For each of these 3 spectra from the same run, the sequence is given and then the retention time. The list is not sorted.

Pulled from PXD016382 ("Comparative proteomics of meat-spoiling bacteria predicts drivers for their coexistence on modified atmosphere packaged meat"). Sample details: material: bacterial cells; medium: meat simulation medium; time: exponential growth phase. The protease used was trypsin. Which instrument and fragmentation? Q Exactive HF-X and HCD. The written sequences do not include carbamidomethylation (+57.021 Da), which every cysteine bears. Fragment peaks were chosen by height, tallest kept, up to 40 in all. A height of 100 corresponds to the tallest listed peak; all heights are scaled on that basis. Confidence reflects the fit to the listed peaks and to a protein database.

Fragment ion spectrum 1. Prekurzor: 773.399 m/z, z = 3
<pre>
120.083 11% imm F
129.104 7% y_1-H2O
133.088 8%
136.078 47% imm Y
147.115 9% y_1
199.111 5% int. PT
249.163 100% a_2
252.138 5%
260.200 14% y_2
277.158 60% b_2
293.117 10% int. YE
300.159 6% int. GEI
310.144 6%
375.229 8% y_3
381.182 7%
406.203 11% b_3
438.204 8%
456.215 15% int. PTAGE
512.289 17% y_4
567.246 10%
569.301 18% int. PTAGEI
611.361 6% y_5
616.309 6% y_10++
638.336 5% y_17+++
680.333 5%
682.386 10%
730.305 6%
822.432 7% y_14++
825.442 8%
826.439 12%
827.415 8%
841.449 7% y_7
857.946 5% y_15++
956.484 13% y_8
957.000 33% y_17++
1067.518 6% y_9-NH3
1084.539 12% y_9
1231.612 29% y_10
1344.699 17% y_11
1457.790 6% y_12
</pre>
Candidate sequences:
1. LYEPTAGEIIFQDTEVHDIK - 99%
RT: 54.0 min

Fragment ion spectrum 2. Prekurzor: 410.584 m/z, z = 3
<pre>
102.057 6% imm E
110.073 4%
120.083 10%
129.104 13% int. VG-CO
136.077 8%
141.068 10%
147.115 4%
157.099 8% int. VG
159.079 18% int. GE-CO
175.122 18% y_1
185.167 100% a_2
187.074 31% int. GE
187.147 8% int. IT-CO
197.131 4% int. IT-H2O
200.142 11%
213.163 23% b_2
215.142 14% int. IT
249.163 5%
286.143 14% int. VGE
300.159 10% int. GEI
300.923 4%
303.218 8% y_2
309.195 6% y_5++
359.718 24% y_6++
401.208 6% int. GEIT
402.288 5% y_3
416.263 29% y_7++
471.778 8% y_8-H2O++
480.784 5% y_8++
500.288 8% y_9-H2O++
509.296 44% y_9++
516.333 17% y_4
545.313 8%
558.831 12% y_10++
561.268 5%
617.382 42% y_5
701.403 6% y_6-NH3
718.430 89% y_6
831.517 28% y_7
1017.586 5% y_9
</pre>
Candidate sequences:
1. IVGEITTNVKR - 99%
RT: 32.6 min

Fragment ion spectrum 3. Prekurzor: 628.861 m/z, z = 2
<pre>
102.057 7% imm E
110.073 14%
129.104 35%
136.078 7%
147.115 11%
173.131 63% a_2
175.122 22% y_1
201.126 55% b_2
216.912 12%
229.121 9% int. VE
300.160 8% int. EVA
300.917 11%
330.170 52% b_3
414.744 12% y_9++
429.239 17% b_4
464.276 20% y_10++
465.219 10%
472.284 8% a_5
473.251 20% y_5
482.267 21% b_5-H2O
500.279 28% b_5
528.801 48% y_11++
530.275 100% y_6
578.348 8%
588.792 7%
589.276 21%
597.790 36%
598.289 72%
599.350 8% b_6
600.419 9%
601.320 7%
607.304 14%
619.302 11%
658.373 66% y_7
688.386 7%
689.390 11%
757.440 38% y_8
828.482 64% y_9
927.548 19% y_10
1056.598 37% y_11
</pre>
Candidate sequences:
1. TVEVAVKGPGSGR - 99%
RT: 30.1 min